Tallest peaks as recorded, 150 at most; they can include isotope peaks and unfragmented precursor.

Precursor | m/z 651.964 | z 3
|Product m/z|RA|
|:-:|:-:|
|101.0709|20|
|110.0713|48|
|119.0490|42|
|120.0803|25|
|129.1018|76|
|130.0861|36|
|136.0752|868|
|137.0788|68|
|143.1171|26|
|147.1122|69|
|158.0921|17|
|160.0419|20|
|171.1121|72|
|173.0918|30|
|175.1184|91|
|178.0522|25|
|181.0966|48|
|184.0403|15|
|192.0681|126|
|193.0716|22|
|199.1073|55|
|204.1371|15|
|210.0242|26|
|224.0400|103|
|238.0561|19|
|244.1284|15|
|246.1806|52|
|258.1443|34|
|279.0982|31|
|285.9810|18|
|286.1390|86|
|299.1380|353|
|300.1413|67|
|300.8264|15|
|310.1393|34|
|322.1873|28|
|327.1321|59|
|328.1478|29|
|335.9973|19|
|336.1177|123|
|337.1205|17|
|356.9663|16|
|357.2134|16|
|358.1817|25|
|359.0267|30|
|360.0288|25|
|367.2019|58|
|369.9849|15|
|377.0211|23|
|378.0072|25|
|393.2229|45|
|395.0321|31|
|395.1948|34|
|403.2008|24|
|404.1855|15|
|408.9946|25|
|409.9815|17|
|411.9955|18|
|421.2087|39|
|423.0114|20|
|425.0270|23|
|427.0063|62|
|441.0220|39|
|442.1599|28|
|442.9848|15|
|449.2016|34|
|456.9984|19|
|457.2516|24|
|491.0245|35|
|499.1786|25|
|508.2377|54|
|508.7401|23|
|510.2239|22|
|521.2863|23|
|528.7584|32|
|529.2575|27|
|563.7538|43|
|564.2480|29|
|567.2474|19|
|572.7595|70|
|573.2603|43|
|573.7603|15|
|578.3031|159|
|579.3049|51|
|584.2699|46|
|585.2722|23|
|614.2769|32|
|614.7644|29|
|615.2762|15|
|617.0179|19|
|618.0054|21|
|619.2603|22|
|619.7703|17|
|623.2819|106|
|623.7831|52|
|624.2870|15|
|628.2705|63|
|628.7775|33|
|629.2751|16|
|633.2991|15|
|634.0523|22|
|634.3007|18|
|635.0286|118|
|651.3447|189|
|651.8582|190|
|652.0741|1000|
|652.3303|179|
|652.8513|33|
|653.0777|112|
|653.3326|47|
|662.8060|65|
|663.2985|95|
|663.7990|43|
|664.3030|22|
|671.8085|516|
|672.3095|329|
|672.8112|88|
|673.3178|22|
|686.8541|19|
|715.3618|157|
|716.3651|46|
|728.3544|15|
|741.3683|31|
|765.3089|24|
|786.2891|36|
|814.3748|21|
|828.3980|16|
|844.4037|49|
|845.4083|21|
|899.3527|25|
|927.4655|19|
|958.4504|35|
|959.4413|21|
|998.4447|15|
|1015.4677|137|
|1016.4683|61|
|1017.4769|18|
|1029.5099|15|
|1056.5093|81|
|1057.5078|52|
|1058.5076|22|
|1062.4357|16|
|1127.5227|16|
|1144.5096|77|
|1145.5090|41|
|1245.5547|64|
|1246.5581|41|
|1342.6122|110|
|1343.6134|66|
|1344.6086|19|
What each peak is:
ion	m/z
y(1) +R	175.1184
y(2) +F	322.1873
y(3) +A	393.2229
y(4) +Q	521.2863
y(5) +G	578.3031
y(6) +H	715.3618
y(6)^2+	358.1817
y(7) +E	844.4037
y(8) +N	958.4504
y(9) +G	1015.4677
y(9)^2+	508.2377
y(10) +E	1144.5096
y(10)^2+	572.7595
y(11) +T	1245.5547
y(11)^2+	623.2819
y(12) +P	1342.6122
y(12)^2+	671.8085
y(13)^2+ +L	728.3544
y(15)^2+ +DG	814.3748
b(2) +YY	327.1321
b(3) +D	442.1599
b(4) +G	499.1786
y(1)-NH3	158.0921
y(9)-NH3	998.4447
y(10)-H2O^2+	563.7538
y(10)-NH3^2+	564.2480
y(11)-H2O^2+	614.2769
y(11)-NH3^2+	614.7644
y(12)-H2O^2+	662.8060
y(12)-NH3^2+	663.2985
a(2)	299.1380
internal-GL-CO	143.1171
internal-GL	171.1121
internal-PT-H2O	181.0966
internal-PT	199.1073
internal-YD	279.0982
internal-DGL	286.1390
internal-PTE-H2O	310.1393
internal-PTE	328.1478
internal-YDG	336.1177
internal-YDGL	449.2016
immonium Q	101.0709
immonium H	110.0713
immonium F	120.0803
immonium Y	136.0752
immonium Y M+1	137.0788
a(2) M+1	300.1413
internal-YDG M+1	337.1205
y(9)^2+ M+1	508.7401
y(10)^2+ M+1	573.2603
y(10)^2+ M+2	573.7603
y(5) M+1	579.3049
y(11)^2+ M+1	623.7831
y(11)^2+ M+2	624.2870
y(12)-NH3^2+ M+1	663.7990
y(12)-NH3^2+ M+2	664.3030
y(12)^2+ M+1	672.3095
y(12)^2+ M+2	672.8112
y(12)^2+ M+3	673.3178
y(6) M+1	716.3651
y(7) M+1	845.4083
y(9) M+1	1016.4683
y(9) M+2	1017.4769
y(10) M+1	1145.5090
y(11) M+1	1246.5581
y(12) M+1	1343.6134
y(12) M+2	1344.6086
Likeliest peptide: YYDGLPTEGNEHGQAFR
Est. probability: 0.99
Modifications: none; Chemical formula: C86H120N24O29; Calculated monoisotopic mass: 1952.8653 Da; Explained intensity: 56%; Order not shown by the fragments: none

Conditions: Peptides were generated by digestion with trypsin. Spectra were acquired on Q Exactive HF.